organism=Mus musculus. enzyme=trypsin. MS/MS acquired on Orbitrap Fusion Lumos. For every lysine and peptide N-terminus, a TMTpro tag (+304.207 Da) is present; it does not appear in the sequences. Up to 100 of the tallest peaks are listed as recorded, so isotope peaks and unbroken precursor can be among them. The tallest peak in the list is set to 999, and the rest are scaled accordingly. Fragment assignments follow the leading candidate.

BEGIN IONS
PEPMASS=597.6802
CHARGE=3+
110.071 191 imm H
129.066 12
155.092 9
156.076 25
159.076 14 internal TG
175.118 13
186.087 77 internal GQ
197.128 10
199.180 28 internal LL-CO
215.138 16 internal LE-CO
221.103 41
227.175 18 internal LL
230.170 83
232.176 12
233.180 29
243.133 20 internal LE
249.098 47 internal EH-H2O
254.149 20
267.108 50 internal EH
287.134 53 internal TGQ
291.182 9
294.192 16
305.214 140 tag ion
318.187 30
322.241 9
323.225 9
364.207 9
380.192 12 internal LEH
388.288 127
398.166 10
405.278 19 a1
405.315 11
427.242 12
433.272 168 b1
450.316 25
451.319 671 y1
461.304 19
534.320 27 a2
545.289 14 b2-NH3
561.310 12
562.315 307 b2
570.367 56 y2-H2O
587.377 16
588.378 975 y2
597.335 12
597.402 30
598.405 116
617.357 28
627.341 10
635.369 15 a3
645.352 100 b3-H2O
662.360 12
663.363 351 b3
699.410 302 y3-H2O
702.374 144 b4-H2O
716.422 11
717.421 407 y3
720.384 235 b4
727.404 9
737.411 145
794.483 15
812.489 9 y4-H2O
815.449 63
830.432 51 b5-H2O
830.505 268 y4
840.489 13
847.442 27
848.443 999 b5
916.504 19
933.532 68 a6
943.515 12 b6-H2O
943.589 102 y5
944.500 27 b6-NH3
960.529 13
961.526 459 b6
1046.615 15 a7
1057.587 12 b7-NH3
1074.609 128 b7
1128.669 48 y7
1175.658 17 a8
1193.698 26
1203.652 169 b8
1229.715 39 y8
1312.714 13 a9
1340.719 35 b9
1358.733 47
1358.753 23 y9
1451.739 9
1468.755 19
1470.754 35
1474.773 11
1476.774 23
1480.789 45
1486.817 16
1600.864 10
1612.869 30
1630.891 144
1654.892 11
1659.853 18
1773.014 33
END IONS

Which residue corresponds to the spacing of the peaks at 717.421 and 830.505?
The spacing comes out at 113.084. That corresponds to leucine or isoleucine (L/I), residue mass 113.084.

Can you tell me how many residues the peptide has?
It has 10 residues.

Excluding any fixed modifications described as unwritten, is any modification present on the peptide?
None.

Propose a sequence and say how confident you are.
- QETGQLLEHK [very high]

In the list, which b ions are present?
b1, b2, b3, b4, b5, b6, b7, b8 and b9.

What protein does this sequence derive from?
Aldehyde dehydrogenase family 3 member B1 (Aldh3b1, Q80VQ0), residues 171 to 180.

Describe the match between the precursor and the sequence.
A theoretical m/z of 597.6801 puts the error at +0.2 ppm.

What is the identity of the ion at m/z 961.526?
The m/z 961.526 peak is b6, meaning the first 6 residues (QETGQL), charge 1+.